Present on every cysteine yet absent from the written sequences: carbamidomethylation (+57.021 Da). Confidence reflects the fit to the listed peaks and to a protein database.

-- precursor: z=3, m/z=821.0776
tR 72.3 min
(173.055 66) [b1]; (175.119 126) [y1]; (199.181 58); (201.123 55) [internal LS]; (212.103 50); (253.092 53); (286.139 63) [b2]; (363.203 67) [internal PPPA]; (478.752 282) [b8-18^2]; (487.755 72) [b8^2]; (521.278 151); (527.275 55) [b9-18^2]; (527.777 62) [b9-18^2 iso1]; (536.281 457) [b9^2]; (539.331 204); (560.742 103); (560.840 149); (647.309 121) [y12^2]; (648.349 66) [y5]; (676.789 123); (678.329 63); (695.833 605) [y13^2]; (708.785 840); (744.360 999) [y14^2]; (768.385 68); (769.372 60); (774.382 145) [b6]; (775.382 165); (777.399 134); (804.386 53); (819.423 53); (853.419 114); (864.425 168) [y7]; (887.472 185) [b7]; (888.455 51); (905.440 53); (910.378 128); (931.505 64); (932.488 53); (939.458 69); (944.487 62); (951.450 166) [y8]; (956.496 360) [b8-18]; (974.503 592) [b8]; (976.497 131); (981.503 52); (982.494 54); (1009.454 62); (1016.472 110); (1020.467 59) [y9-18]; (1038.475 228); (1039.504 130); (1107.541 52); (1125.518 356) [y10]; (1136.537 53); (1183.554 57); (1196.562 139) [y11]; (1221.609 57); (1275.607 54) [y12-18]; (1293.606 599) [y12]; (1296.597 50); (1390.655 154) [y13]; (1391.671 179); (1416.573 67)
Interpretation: [Carbamyl]-ELLTHHLSPPPASSSSECSLIR
Confidence in the match: 99%
Competing matches: none found
Error: +1.7 ppm; Bond coverage: 13 of 21; Source protein: General transcription factor IIH subunit 2-like protein (GTF2H2C, Q6P1K8); Location: 230-251; Observed mass: 2460.211 Da; Order not fixed by the main ion series: L3-H6, S16-E17, C18-I21

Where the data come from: organism=Homo sapiens. Proteins were subjected to digestion with trypsin. Fragmentation type: HCD.